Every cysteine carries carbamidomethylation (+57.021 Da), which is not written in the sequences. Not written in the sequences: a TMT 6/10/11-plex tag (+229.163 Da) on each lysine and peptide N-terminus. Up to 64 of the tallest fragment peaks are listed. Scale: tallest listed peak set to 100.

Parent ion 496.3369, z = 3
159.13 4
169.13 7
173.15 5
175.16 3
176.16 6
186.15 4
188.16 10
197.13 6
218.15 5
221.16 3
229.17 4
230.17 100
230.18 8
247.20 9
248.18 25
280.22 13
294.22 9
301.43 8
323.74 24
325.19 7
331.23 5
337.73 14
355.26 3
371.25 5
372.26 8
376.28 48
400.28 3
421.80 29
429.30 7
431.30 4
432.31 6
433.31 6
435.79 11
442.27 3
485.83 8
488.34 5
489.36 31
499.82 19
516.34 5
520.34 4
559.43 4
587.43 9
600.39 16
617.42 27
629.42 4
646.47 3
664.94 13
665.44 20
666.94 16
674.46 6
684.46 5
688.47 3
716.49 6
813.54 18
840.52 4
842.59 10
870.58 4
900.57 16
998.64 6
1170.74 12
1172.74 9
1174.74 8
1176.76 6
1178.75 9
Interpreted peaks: 376.28 (y1); 489.36 (y2); 617.42 (y3); 716.49 (y4); 813.54 (y5); 900.57 (y6); 587.43 (b1); 294.22 (b1^2); 674.46 (b2); 337.73 (b2^2); 870.58 (b4); 435.79 (b4^2); 998.64 (b5); 499.82 (b5^2); 600.39 (y3-NH3); 559.43 (a1); 646.47 (a2); 842.59 (a4); 325.19 (internal PVQ); 230.17 (intact tag)
Candidate peptides:
1. KSPVQLK: 0.99
Modifications: only the fixed ones | Monoisotopic mass: 1485.9851 Da | Mass error: +2.5 ppm | Matched intensity: 51% | Protein match: Ubiquitin carboxyl-terminal hydrolase 11 (Usp11, Q99K46) | Protein positions: 735-741 | Species: Mus musculus | Neutral mass: 1485.989 Da | Residues whose order the peaks leave open: none

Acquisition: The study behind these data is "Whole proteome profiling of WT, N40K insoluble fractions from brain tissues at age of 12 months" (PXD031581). In terms of species, the sample is from Mus musculus. Proteolysis was carried out with trypsin. Fragment spectra were generated by HCD and measured on Q Exactive HF.